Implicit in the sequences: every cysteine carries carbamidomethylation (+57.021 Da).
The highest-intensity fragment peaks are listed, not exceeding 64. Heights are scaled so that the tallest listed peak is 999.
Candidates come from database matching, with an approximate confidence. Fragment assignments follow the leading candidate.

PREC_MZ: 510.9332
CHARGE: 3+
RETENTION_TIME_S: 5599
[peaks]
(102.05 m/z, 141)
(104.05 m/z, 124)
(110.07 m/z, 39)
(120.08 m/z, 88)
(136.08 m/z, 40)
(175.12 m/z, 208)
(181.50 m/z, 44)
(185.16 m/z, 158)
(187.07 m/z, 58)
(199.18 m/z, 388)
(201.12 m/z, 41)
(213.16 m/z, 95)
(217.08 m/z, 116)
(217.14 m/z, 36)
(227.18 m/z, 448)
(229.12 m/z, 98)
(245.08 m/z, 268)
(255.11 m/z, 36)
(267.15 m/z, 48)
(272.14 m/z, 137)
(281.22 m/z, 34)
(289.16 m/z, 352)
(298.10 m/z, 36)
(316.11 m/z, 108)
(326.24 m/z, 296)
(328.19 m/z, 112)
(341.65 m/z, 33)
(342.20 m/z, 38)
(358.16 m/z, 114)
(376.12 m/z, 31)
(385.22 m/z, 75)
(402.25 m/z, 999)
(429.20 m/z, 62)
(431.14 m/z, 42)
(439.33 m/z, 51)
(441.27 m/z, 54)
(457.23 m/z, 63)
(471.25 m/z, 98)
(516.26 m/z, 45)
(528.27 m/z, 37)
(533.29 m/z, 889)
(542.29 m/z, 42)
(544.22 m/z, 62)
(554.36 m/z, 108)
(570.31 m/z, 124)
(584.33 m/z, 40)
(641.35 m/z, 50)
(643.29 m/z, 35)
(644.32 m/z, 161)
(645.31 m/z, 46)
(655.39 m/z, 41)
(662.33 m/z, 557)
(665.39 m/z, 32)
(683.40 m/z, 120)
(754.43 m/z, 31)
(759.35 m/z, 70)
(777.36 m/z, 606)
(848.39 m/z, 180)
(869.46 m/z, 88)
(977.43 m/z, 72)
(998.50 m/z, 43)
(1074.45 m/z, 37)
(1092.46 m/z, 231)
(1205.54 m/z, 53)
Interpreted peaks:
immonium E: 102.05
immonium M: 104.05
y1: 175.12
int(LV-CO): 185.16
int(AD): 187.07
a2: 199.18
int(LD-CO): 201.12
int(LV): 213.16
int(DE-CO): 217.08
b2: 227.18
int(LD): 229.12
int(DE): 245.08
y4^2+: 267.15
y2-NH3: 272.14
y2: 289.16
int(DEA-H2O): 298.10
int(DEA): 316.11
b3: 326.24
int(VLD): 328.19
int(LDE): 358.16
int(DEM): 376.12
y3-NH3: 385.22
y3: 402.25
int(LDEA): 429.20
int(DEAD): 431.14
b4: 439.33
int(LVLD): 441.27
int(VLDE): 457.23
y4-NH3: 516.26
y4: 533.29
b5: 554.36
y5-H2O: 644.32
y5-NH3: 645.31
y5: 662.33
b6-H2O: 665.39
b6: 683.40
b7: 754.43
y6-H2O: 759.35
y6: 777.36
y7: 848.39
b8: 869.46
y8: 977.43
b9: 998.50
y9-H2O: 1074.45
y9: 1092.46
y10: 1205.54
Candidate sequences:
1. LLVLDEADEMLNR - near certain
Mods: none
Elemental formula: C65H111N17O23S
Backbone bonds with an ion: 11 of 12
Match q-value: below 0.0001
Protein match: RNA helicase (TGME49_256770, A0A125YSV6)
Location: 167-179
Species: Toxoplasma gondii
Measured neutral mass: 1529.778 Da

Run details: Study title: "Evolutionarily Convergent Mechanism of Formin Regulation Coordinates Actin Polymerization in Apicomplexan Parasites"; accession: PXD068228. Sample: Toxoplasma gondii ME49. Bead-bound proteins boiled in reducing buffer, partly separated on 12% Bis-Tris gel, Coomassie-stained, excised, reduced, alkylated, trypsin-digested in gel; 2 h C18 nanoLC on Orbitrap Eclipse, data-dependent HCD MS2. Recorded for this sample: strain: ME49; extract: in-gel tryptic digest. Protein digestion was performed with trypsin. Instrument: Orbitrap Eclipse.